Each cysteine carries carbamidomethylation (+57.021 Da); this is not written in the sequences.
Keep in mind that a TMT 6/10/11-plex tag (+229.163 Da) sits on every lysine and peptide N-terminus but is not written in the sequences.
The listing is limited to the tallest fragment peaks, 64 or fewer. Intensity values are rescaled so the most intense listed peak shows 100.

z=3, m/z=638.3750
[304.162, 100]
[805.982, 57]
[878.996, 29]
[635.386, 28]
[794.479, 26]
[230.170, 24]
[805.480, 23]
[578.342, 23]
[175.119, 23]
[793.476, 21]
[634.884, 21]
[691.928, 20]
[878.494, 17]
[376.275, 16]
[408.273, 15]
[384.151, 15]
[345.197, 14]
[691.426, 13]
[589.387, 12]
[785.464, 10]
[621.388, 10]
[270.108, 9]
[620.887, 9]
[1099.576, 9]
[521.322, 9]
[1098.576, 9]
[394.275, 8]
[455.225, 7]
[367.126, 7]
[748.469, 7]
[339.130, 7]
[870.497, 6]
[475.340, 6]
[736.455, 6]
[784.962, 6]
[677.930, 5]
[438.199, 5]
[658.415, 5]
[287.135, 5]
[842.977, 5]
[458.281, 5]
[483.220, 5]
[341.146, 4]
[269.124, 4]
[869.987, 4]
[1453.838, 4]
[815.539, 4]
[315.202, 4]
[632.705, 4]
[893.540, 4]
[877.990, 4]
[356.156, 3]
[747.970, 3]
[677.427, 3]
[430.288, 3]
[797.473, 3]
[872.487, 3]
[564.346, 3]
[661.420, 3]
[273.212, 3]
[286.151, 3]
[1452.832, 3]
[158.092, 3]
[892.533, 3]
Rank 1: DIKPENLLLDER (50%); DLKPENLLLDER (50%)
Leucine and isoleucine cannot be told apart here.
Observed mass: 1912.103 Da
Ion assignments under the best match:
[304.162, 100] (y2)
[805.982, 57] (?)
[878.996, 29] (?)
[635.386, 28] (b7 2+ isotope)
[794.479, 26] (?)
[230.170, 24] (intact tag)
[805.480, 23] (b10 2+)
[578.342, 23] (b6 2+)
[175.119, 23] (y1)
[793.476, 21] (?)
[634.884, 21] (b7 2+)
[691.928, 20] (b8 2+ isotope)
[878.494, 17] (?)
[376.275, 16] (?)
[408.273, 15] (b3 2+)
[384.151, 15] (?)
[345.197, 14] (b1)
[691.426, 13] (b8 2+)
[589.387, 12] (?)
[785.464, 10] (y11 2+ isotope)
[621.388, 10] (?)
[270.108, 9] (?)
[620.887, 9] (?)
[1099.576, 9] (y9 isotope)
[521.322, 9] (b5 2+)
[1098.576, 9] (y9)
[394.275, 8] (?)
[455.225, 7] (?)
[367.126, 7] (?)
[748.469, 7] (?)
[339.130, 7] (?)
[870.497, 6] (?)
[475.340, 6] (?)
[736.455, 6] (?)
[784.962, 6] (y11 2+)
[677.930, 5] (?)
[438.199, 5] (?)
[658.415, 5] (?)
[287.135, 5] (y2-NH3)
[842.977, 5] (?)
[458.281, 5] (b2)
[483.220, 5] (?)
[341.146, 4] (PEN internal)
[269.124, 4] (?)
[869.987, 4] (?)
[1453.838, 4] (?)
[815.539, 4] (b3)
[315.202, 4] (?)
[632.705, 4] (precursor-NH3 3+)
[893.540, 4] (?)
[877.990, 4] (?)
[356.156, 3] (?)
[747.970, 3] (b9 2+)
[677.427, 3] (?)
[430.288, 3] (a2)
[797.473, 3] (?)
[872.487, 3] (y7)
[564.346, 3] (?)
[661.420, 3] (?)
[273.212, 3] (?)
[286.151, 3] (y2-H2O)
[1452.832, 3] (?)
[158.092, 3] (y1-NH3)
[892.533, 3] (?)

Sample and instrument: Species in the dataset: Homo sapiens and Mus musculus. The study identifies ubiquitination substrates of the E3 ligase TRIM2 with ubiquitin-specific proximity labelling and TMT proteomics in transfected HEK293-T cells, maps TMEM106B ubiquitination sites and interactors, and profiles the full proteome of wild type versus TRIM2/TRIM3 double knockout mouse stem cell-derived neurons. Sample details: method: TMT isobaric labelling, high pH reversed-phase fractionation, nanoLC-MS/MS DDA; fraction: fraction 11. For digestion, trypsin was used. The method of fragmentation was HCD.